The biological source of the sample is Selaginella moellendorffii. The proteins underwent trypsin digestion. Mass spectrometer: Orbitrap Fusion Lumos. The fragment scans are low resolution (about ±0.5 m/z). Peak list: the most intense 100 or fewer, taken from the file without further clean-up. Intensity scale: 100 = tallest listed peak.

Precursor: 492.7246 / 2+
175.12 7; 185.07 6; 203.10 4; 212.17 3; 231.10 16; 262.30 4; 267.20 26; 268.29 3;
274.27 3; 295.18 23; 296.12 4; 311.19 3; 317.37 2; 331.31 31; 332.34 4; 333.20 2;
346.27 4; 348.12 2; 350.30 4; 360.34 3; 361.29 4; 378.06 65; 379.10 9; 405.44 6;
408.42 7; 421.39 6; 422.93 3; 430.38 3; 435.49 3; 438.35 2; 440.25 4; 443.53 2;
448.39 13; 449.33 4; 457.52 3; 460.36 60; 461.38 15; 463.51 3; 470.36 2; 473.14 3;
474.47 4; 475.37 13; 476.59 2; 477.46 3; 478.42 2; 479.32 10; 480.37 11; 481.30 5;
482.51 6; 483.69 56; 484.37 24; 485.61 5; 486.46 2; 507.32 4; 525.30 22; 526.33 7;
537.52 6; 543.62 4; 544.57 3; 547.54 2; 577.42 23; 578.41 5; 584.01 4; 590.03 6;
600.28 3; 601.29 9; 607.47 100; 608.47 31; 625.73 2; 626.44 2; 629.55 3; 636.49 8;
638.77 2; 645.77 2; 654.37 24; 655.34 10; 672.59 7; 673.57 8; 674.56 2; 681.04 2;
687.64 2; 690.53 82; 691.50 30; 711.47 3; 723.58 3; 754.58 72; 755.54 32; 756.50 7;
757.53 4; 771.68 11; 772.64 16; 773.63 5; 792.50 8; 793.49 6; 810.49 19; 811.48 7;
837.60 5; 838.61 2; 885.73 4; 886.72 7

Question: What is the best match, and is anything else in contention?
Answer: DDFFEGVR, probability 0.99

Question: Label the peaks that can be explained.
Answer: 175.12 y1, 274.27 y2, 331.31 y3, 460.36 y4, 607.47 y5, 754.58 y6, 231.10 b2, 525.30 b4, 654.37 b5, 810.49 b7, 507.32 b4-H2O, 792.50 b7-H2O, 350.30 a3, 378.06 y6^2+ or b3, 483.69 parent-H2O^2+, 461.38 y4 isotope, 526.33 b4 isotope, 608.47 y5 isotope, 655.34 b5 isotope, 755.54 y6 isotope, 811.48 b7 isotope

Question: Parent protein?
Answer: 3-hydroxyisobutyryl-CoA hydrolase (SELMODRAFT_120298, D8SM52), residues 320 to 327; the same sequence is also encoded elsewhere (other genes: 1).

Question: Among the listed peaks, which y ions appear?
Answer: y1, y2, y3, y4, y5 and y6.

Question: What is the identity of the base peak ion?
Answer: The ion y5 gives the peak at m/z 607.47; it corresponds to the last 5 residues (FEGVR), charge 1+.